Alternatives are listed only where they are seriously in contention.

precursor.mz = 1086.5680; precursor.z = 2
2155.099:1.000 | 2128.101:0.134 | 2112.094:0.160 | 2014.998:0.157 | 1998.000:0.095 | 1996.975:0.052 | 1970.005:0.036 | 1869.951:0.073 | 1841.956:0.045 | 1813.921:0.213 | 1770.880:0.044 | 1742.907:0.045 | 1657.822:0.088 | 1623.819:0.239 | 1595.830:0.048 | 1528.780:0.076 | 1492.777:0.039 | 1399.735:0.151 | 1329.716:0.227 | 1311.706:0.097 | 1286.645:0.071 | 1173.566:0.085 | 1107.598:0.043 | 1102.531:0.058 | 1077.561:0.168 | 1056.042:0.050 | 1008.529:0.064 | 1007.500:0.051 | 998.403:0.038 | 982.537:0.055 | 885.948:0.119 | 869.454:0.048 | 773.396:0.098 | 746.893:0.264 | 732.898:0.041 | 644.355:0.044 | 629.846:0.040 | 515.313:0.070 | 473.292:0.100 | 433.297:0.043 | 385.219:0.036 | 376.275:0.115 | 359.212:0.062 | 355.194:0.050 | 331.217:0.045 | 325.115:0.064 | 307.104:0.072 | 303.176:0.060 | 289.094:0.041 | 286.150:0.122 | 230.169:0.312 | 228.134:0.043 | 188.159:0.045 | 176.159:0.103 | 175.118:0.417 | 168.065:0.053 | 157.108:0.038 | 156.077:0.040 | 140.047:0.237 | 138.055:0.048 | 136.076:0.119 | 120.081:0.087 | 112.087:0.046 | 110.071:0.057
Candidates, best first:
#1 (+229.16)-EREELLATSAYMFVQR, high, 99%
Modified residues: a TMT 6/10/11-plex tag on the N-terminus; Mass error: -1.5 ppm; Share of listed intensity explained: 57%; Backbone bonds with an ion: 14 of 15; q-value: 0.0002; From protein: Propionyl-CoA carboxylase alpha chain, mitochondrial (NEMVEDRAFT_v1g171935, A7SLP5); Position in protein: 497-512; Stretches of unproven order: T8-S9
Peak assignments:
2155.099:1.000 ? | 2128.101:0.134 ? | 2112.094:0.160 ? | 2014.998:0.157 ? | 1998.000:0.095 b(15) | 1996.975:0.052 ? | 1970.005:0.036 ? | 1869.951:0.073 b(14) | 1841.956:0.045 a(14) | 1813.921:0.213 y(15) | 1770.880:0.044 b(13) | 1742.907:0.045 ? | 1657.822:0.088 y(14) | 1623.819:0.239 b(12) | 1595.830:0.048 a(12) | 1528.780:0.076 y(13) | 1492.777:0.039 b(11) | 1399.735:0.151 y(12) | 1329.716:0.227 b(10) | 1311.706:0.097 b(10)-H2O | 1286.645:0.071 y(11) | 1173.566:0.085 y(10) | 1107.598:0.043 ? | 1102.531:0.058 y(9) | 1077.561:0.168 prec-H2O(2+) | 1056.042:0.050 ? | 1008.529:0.064 ? | 1007.500:0.051 ? | 998.403:0.038 ? | 982.537:0.055 b(6)-NH3 | 885.948:0.119 b(13)(2+) | 869.454:0.048 b(5)-NH3 | 773.396:0.098 b(4) | 746.893:0.264 b(11)(2+) | 732.898:0.041 ? | 644.355:0.044 b(3) | 629.846:0.040 b(9)(2+) | 515.313:0.070 b(2) | 473.292:0.100 ? | 433.297:0.043 ? | 385.219:0.036 y(3)-NH3 | 376.275:0.115 ? | 359.212:0.062 b(1) | 355.194:0.050 ? | 331.217:0.045 a(1) | 325.115:0.064 ? | 307.104:0.072 ? | 303.176:0.060 y(2) | 289.094:0.041 ? | 286.150:0.122 y(2)-NH3 | 230.169:0.312 whole tag | 228.134:0.043 VQ internal | 188.159:0.045 ? | 176.159:0.103 ? | 175.118:0.417 y(1) | 168.065:0.053 ? | 157.108:0.038 y(1)-H2O | 156.077:0.040 ? | 140.047:0.237 ? | 138.055:0.048 ? | 136.076:0.119 imm. Y | 120.081:0.087 imm. F | 112.087:0.046 imm. R-NH3 | 110.071:0.057 ?

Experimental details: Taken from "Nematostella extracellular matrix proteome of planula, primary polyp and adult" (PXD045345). Organism: Nematostella vectensis. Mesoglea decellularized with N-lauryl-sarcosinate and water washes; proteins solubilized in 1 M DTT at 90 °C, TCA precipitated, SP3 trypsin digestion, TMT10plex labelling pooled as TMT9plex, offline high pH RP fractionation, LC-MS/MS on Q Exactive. Sample conditions: material: decellularized mesoglea (extracellular matrix). For digestion, trypsin was used. Instrument for these spectra: Q Exactive.